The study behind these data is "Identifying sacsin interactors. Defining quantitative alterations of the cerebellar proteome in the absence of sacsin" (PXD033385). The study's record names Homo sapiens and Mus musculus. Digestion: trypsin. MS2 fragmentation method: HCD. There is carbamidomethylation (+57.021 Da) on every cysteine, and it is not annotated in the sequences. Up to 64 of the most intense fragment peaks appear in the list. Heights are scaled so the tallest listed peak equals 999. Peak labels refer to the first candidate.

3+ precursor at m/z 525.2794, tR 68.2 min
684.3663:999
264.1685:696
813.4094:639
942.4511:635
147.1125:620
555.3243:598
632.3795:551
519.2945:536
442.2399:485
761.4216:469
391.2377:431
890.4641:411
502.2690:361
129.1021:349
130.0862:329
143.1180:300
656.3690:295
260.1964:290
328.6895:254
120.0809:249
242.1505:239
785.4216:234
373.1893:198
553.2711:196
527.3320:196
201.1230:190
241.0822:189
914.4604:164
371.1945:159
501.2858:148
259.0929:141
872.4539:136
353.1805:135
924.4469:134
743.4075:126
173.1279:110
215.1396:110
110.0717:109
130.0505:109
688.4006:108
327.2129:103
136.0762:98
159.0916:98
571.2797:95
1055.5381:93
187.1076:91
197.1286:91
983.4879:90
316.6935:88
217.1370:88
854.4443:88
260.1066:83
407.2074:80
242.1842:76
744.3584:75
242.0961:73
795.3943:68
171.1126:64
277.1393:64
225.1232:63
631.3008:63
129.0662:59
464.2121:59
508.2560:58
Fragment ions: y1-H2O (129.1021), y1-NH3 (130.0862), a2 (143.1180), y1 (147.1125), b2 (171.1126), int EE-H2O (241.0822), int IQ (242.1505), y2-H2O (242.1842), int EE (259.0929), int QM (260.1066), y2 (260.1964), y5++ (316.6935), b3 (327.2129), int EIQ-H2O (353.1805), int EIQ (371.1945), int IQM (373.1893), y3 (391.2377), b7++ (407.2074), b4 (442.2399), y4-H2O (501.2858), y4-NH3 (502.2690), y4 (519.2945), a5 (527.3320), b5 (555.3243), y5 (632.3795), a6 (656.3690), b6 (684.3663), y6-H2O (743.4075), y6 (761.4216), b7-H2O (795.3943), b7 (813.4094), y7-H2O (872.4539), y7 (890.4641), a8 (914.4604), b8-H2O (924.4469), b8 (942.4511), b9 (1055.5381)
Leading candidate: GLRDLEEEIQMLK [very high, 99%]
PTMs: none
Monoisotopic mass: 1572.8181 Da
Explained intensity: 75%
Bond coverage: 11 of 12
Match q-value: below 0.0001
Observed mass: 1572.816 Da